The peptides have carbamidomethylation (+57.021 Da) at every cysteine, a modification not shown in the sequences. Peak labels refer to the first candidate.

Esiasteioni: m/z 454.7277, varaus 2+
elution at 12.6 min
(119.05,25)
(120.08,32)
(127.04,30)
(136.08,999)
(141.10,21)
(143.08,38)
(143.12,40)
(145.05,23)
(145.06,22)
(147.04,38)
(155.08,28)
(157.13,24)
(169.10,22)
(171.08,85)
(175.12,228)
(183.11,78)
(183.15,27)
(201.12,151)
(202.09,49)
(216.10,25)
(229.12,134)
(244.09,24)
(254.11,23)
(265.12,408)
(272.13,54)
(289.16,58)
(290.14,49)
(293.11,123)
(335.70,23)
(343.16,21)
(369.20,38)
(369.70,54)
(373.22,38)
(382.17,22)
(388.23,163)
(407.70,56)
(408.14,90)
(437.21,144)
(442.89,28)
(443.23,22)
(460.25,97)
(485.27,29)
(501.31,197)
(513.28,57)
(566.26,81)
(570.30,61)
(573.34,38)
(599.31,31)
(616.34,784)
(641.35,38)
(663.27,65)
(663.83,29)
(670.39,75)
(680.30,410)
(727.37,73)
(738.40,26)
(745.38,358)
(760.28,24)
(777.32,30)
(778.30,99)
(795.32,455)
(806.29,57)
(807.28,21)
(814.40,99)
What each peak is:
175.12  y1 +R
289.16  y2 +N
388.23  y3 +V
501.31  y4 +I
616.34  y5 +D
745.38  y6 +E
293.11  b2 +YE
408.14  b3 +D
272.13  y2-NH3
599.31  y5-NH3
727.37  y6-H2O
265.12  a2
201.12  DI-CO internal
229.12  DI internal
136.08  immonium Y
Candidate: YEDIVNR (prob. 0.99)
PTMs: none; Chemical formula: C39H61N11O14; Monoisotopic mass: 907.4399 Da; Error: +1.0 ppm; Bond coverage: 6 of 6; Source protein: Neutrophilic granule protein (Predicted) (Ngp, A6I3E3); Neutral mass: 907.441 Da

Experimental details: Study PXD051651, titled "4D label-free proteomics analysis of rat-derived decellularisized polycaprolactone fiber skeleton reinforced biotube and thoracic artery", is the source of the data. Organism of origin: Rattus norvegicus. Conditions of this sample: material: decellularized polycaprolactone fiber reinforced biotube. Digestion was done with trypsin. Setup: Orbitrap Fusion, HCD.